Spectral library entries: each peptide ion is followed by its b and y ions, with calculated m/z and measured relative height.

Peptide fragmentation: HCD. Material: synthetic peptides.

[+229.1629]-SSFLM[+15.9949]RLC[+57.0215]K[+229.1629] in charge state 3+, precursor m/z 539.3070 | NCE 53
404.234  100 (b2)
551.303  69 (b3)
317.202  45 (b1)
376.276  39 (y1)
536.306  37 (y2)
664.387  20 (b4)
649.390  13 (y3)
403.249  6 (y4++)

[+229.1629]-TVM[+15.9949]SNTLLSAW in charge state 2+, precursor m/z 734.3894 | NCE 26
992.528  100 (b7)
879.444  88 (b6)
1105.612  83 (b8)
205.097  59 (y1)
1192.645  43 (b9)
276.134  31 (y2)
1263.682  22 (b10)
778.397  18 (b5)
363.166  13 (y3)
577.322  9 (b3)
476.250  7 (y4)
664.354  5 (b4)
430.286  3 (b2)

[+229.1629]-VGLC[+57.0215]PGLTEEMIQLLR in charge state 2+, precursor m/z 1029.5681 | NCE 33
1399.761  100 (y12)
659.375  80 (b4)
499.344  59 (b3)
329.239  55 (b1)
386.260  42 (b2)
1729.898  38 (y15)
1559.792  34 (y13)
175.119  32 (y1)
926.533  22 (b7)
1132.603  21 (y9)
1285.666  21 (b10)
773.470  18 (y6)
1416.706  17 (b11)
902.513  15 (y7)
1156.623  12 (b9)
813.449  10 (b6)
1027.581  6 (b8)
1302.709  6 (y11)
1529.791  6 (b12)
529.346  5 (y4)
642.430  4 (y5)

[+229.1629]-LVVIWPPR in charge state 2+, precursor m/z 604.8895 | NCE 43
541.391  100 (b3)
654.475  82 (b4)
442.323  62 (b2)
343.254  56 (b1)
369.224  49 (y3)
175.119  31 (y1)
866.525  18 (y7)
555.304  16 (y4)
767.456  16 (y6)
272.172  11 (y2)
668.388  11 (y5)
840.555  11 (b5)

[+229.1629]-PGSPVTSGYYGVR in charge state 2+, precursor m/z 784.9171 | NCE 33
471.276  100 (b3)
1098.558  77 (y10)
175.119  72 (y1)
912.499  38 (b8)
1075.562  35 (b9)
384.244  33 (b2)
667.398  31 (b5)
768.445  26 (b6)
1295.647  20 (b11)
1394.715  20 (b12)
902.437  18 (y8)
1238.625  18 (b10)
855.477  17 (b7)
801.389  16 (y7)
1185.590  16 (y11)
1242.611  16 (y12)
714.357  11 (y6)
331.209  10 (y3)
494.272  10 (y4)
274.187  5 (y2)

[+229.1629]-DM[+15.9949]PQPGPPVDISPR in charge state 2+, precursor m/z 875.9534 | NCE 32
472.288  100 (y4)
1034.563  61 (y10)
345.197  39 (b1)
1259.674  37 (y12)
717.344  29 (b4)
492.233  21 (b2)
880.489  13 (y8)
1279.619  13 (b10)
272.172  11 (y2)
359.204  11 (y3)
871.418  11 (b6)
175.119  8 (y1)
937.510  8 (y9)
587.315  5 (y5)
517.785  3 (y10++)
783.436  3 (y7)
1392.703  3 (b11)
1406.710  3 (y13)

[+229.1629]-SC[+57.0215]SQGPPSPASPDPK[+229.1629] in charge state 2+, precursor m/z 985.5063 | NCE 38
473.328  100 (y2)
749.345  15 (b5)
692.323  8 (b4)
376.276  6 (y1)
317.202  4 (b1)
477.233  4 (b2)
564.265  4 (b3)
685.408  4 (y4)
1030.483  3 (b8)
611.337  2 (y10++)
846.398  2 (b6)
940.530  2 (y7)
1497.684  2 (b13)
772.440  1 (y5)

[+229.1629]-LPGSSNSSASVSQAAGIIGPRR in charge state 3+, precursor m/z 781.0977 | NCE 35
1000.019  100 (y21++)
343.254  43 (b1)
175.119  15 (y1)
1084.087  8 (b21++)
785.435  6 (b6)
951.493  6 (y20++)
1117.569  6 (b10)
1125.649  6 (y11)
563.328  5 (y11++)
671.393  5 (b5)
959.500  5 (b8)
1030.537  5 (b9)
872.468  4 (b7)
910.558  4 (y9)
584.361  3 (b4)
656.378  3 (y13++)
778.929  3 (y16++)
839.521  3 (y8)
922.982  3 (y19++)
1216.637  3 (b11)
420.264  2 (y8++)
485.294  2 (y4)
497.328  2 (b3)
519.812  2 (y10++)
598.378  2 (y5)
612.862  2 (y12++)
691.897  2 (y14++)
735.413  2 (y15++)
768.484  2 (y7)
835.950  2 (y17++)
879.466  2 (y18++)
1303.669  2 (b12)
243.151  1 (y4++)
299.693  1 (y5++)
384.746  1 (y7++)
455.783  1 (y9++)
1382.786  1 (y14)

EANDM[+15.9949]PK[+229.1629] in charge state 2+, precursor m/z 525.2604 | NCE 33
473.328  100 (y2)
376.276  9 (y1)
620.364  7 (y3)
735.391  5 (y4)
430.157  4 (b4)
425.221  3 (y5++)
201.087  2 (b2)
577.192  2 (b5)
315.130  1 (b3)
368.199  1 (y4++)
460.739  1 (y6++)
849.434  1 (y5)

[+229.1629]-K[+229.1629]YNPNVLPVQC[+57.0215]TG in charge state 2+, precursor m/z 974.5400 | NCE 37
587.853  100 (b6++)
864.534  52 (b3)
587.428  48 (b1)
1075.630  43 (b5)
644.395  39 (b7++)
1174.698  27 (b6)
177.087  20 (y2)
750.491  18 (b2)
337.118  14 (y3)
1287.782  14 (b7)
661.297  11 (y6)
465.176  7 (y4)
961.587  2 (b4)